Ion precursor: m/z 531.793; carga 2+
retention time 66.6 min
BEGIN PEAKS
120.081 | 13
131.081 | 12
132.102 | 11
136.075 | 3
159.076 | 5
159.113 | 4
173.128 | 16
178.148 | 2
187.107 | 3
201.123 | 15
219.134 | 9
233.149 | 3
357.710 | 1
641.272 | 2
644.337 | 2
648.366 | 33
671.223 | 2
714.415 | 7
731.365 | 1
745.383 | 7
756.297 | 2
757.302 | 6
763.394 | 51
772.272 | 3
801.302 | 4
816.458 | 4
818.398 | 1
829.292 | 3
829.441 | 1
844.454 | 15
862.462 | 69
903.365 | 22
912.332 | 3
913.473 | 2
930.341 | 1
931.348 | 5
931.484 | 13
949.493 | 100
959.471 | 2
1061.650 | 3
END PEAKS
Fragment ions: y1 +L 132.102, y2 +S 219.134, y6 648.366, y7 +D 763.394, y8 +V 862.462, y9 +S 949.493, b2 +IS 201.123, b7 745.383, b8 +V 844.454, b9 +S 931.484, b9-H2O 913.473, a2 173.128, a8 816.458, int(SV-CO) 159.113, int(SV) 187.107
Candidates, best first:
1) ISVDSRSVSL - almost certain
Modified residues: none
Molecular formula: C44H79N13O17
Matched intensity: 76%
Bonds covered: 7 of 9
Measured neutral mass: 1061.571 Da
Order not fixed by the main ion series: S5-S7

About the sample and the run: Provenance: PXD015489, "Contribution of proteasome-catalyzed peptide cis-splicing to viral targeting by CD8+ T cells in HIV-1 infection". Biological source: Homo sapiens. Sample details: strain: CD4.221 HLA-C*03:03 transfectant; material: B cell line cells; treatment: HIV-1 NL4-3 infection; extract: HLA class I-bound peptides (W6/32 immunoprecipitation). Digestion: none; peptides measured without protease treatment. Measured on Orbitrap Fusion Lumos.